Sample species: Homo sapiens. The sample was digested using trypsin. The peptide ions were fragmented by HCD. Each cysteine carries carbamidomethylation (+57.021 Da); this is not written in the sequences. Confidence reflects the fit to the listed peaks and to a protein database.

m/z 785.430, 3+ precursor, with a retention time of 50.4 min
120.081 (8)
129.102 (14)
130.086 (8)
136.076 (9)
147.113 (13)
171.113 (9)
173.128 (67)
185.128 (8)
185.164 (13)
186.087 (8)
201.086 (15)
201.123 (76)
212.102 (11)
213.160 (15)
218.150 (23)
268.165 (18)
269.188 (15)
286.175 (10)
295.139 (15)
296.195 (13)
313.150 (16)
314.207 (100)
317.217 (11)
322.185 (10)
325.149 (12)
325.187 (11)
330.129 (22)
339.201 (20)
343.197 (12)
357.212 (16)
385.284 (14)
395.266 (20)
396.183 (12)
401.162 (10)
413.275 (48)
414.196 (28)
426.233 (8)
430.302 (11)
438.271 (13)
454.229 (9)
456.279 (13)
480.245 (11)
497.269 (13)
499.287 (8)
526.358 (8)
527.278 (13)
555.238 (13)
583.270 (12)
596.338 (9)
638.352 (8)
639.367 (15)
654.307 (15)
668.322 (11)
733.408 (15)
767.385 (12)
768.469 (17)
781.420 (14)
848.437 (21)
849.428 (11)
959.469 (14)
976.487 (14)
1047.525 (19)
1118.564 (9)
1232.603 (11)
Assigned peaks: 147.113 y_1+ +K | 218.150 y_2+ +A | 317.217 y_3+ +V | 430.302 y_4+ +L | 733.408 y_7+ +STD | 848.437 y_8+ +D | 976.487 y_9+ +Q | 1047.525 y_10+ +A | 1118.564 y_11+ +A | 1232.603 y_12+ +N | 201.123 b_2+ +SL | 314.207 b_3+ +L | 413.275 b_4+ +V | 526.358 b_5+ +I | 129.102 y_1-H2O+ | 130.086 y_1-NH3+ | 959.469 y_9-NH3+ | 296.195 b_3-H2O+ | 395.266 b_4-H2O+ | 173.128 a_2+ | 171.113 internal AV | 185.128 internal LA | 185.164 internal LV-CO | 186.087 internal NA | 213.160 internal LV | 268.165 internal TLA-H2O | 286.175 internal TLA
Call: SLLVIPN(deam)TLAVNAAQDSTDLVAK (90%); else SLLVIPNTLAVN(deam)AAQDSTDLVAK (5%)
Modifications: deamidation on N7
Chemical formula: C103H176N26O36
Calculated monoisotopic mass: 2353.2741 Da
Intensity explained: 55%
Protein's organism: Homo sapiens
Observed mass: 2353.268 Da
Order not shown by the fragments: S1-L2, P6-V11, S17-D19